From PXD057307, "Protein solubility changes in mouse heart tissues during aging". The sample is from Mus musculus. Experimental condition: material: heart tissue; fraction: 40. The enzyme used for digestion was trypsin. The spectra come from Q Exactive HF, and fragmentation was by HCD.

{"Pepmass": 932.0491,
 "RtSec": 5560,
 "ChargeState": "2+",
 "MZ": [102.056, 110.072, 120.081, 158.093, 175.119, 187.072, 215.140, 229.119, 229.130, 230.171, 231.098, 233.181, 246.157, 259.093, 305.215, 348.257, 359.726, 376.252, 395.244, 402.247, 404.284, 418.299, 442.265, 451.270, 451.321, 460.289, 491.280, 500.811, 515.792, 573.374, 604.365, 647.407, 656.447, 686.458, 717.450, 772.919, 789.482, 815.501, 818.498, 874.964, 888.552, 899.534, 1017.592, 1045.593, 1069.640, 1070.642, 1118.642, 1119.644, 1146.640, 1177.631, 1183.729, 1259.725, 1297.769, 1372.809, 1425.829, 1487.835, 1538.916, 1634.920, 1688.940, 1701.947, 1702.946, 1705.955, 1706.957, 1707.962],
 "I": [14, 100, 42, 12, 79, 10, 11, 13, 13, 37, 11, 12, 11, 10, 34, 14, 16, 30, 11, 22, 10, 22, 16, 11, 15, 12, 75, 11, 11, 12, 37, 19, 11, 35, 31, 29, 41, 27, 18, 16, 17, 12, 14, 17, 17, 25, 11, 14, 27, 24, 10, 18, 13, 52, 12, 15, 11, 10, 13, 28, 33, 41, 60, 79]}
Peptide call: [TMTpro]-ADLLTTEEILTLAR, probability 99%
PTMs: a TMTpro tag on the N-terminus; Explained intensity: 40%; Bond coverage: 11 of 13; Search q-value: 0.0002; Source protein: Molybdenum cofactor biosynthesis protein 1 (Mocs1, Q5RKZ7); Protein positions: 99-112; Taxon: Mus musculus; Observed mass: 1862.084 Da
Assigned peaks:
175.119: y(1)
246.157: y(2)
460.289: y(4)
573.374: y(5)
686.458: y(6)
815.501: y(7)
1045.593: y(9)
1146.640: y(10)
1259.725: y(11)
1372.809: y(12)
1487.835: y(13)
376.252: b(1)
491.280: b(2)
604.365: b(3)
717.450: b(4)
818.498: b(5)
1177.631: b(8)
158.093: y(1)-NH3
229.130: y(2)-NH3
348.257: a(1)
102.056: immonium E
305.215: tag ion